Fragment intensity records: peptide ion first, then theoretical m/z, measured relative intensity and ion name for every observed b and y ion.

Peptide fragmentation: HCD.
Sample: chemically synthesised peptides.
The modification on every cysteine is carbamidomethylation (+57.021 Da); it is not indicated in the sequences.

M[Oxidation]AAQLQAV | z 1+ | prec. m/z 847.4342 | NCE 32
118.086 <8.0> <y1>
219.080 <90.0> <b2>
290.117 <72.0> <b3>
317.182 <7.0> <y3>
418.175 <100.0> <b4>
430.266 <5.0> <y4>
531.260 <55.0> <b5>
659.318 <12.0> <b6>
730.355 <13.0> <b7>

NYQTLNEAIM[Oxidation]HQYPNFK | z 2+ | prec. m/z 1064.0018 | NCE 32
147.113 <6.0> <y1>
278.114 <30.0> <b2>
294.181 <18.0> <y2>
406.172 <40.0> <b3>
408.224 <10.0> <y3>
505.277 <100.0> <y4>
507.220 <26.0> <b4>
597.292 <4.0> <y9++>
620.304 <5.0> <b5>
668.340 <39.0> <y5>
697.332 <3.0> <y11++>
734.347 <3.0> <b6>
754.354 <5.0> <y12++>
796.399 <17.0> <y6>
810.896 <5.0> <y13++>
861.419 <5.0> <y14++>
863.389 <8.0> <b7>
917.415 <9.0> <b15++>
925.449 <6.0> <y15++>
933.458 <29.0> <y7>
1006.980 <3.0> <y16++>
1047.510 <3.0> <b9>
1080.493 <19.0> <y8>
1193.577 <9.0> <y9>
1264.614 <18.0> <y10>
1331.605 <3.0> <b11>
1393.657 <9.0> <y11>
1459.663 <6.0> <b12>
1507.700 <19.0> <y12>
1620.784 <8.0> <y13>
1622.727 <7.0> <b13>
1721.832 <8.0> <y14>

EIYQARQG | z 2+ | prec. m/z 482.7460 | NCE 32
204.098 <2.0> <y2>
243.134 <28.0> <b2>
360.199 <6.0> <y3>
361.683 <2.0> <y6++>
406.197 <1.0> <b3>
431.236 <28.0> <y4>
559.295 <31.0> <y5>
722.358 <100.0> <y6>
761.394 <2.0> <b6>

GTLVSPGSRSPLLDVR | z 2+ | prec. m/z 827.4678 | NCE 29
175.119 <8.0> <y1>
272.160 <2.0> <b3>
274.187 <100.0> <y2>
371.229 <2.0> <b4>
389.214 <1.0> <y3>
598.841 <2.0> <y11++>
712.435 <2.0> <y6>
740.412 <1.0> <b15++>
799.467 <3.0> <y7>
855.468 <2.0> <b9>
942.500 <1.0> <b10>
1265.721 <1.0> <b13>
1380.748 <63.0> <b14>
1382.775 <9.0> <y13>
1479.817 <2.0> <b15>

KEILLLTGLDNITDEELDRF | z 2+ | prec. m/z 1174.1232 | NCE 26
258.145 <13.0> <b2>
322.187 <32.0> <y2>
371.229 <42.0> <b3>
437.214 <11.0> <y3>
484.313 <44.0> <b4>
550.298 <14.0> <y4>
597.397 <86.0> <b5>
679.341 <11.0> <y5>
710.481 <100.0> <b6>
808.384 <32.0> <y6>
811.529 <73.0> <b7>
819.386 <2.0> <y14++>
868.550 <17.0> <b8>
923.411 <13.0> <y7>
932.470 <2.0> <y16++>
981.634 <34.0> <b9>
989.012 <3.0> <y17++>
1024.458 <27.0> <y8>
1045.554 <5.0> <y18++>
1091.584 <21.0> <b19++>
1096.661 <28.0> <b10>
1110.076 <5.0> <y19++>
1137.542 <9.0> <y9>
1210.704 <5.0> <b11>
1251.585 <27.0> <y10>
1323.788 <9.0> <b12>
1366.612 <21.0> <y11>
1479.696 <6.0> <y12>
1536.718 <10.0> <y13>
1637.765 <6.0> <y14>